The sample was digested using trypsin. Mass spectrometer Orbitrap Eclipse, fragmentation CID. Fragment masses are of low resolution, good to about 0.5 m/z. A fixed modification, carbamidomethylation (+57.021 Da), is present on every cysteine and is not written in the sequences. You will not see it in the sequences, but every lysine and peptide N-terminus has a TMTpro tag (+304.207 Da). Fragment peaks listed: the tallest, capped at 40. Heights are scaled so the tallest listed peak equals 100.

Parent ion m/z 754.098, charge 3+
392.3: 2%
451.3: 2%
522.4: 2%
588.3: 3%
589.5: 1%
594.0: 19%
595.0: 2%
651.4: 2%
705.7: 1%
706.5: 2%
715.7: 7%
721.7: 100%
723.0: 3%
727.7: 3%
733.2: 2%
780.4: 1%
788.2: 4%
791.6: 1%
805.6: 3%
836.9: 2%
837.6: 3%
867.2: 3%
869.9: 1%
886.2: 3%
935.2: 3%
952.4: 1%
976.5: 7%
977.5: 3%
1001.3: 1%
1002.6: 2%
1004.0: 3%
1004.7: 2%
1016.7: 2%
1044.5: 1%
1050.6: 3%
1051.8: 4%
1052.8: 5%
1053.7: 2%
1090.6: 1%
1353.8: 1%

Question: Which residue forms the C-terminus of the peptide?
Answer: K, lysine.

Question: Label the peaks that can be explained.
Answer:
- 451.3: y1
- 651.4: y3
- 976.5: y6
- 836.9: y9²⁺
- 935.2: y11²⁺
- 588.3: b3
- 805.6: b9²⁺
- 788.2: y9-H3PO4²⁺
- 886.2: y11-H3PO4²⁺
- 594.0: b6-H3PO4²⁺
- 721.7: parent-H3PO4³⁺
- 589.5: b3 13C
- 977.5: y6 13C

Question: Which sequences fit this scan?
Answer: SPVPKS(+79.97)PVEEAK 98%

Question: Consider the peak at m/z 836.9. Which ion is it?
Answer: The peak at m/z 836.9 is the ion y9²⁺, which here means the last 9 residues (PKSPVEEAK), charge 2+.

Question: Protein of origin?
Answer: Neurofilament medium polypeptide (NEFM, P07197), residues 680 to 691.

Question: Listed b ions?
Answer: b3 and b9.

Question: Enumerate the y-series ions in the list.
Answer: y1, y3, y6, y9 and y11.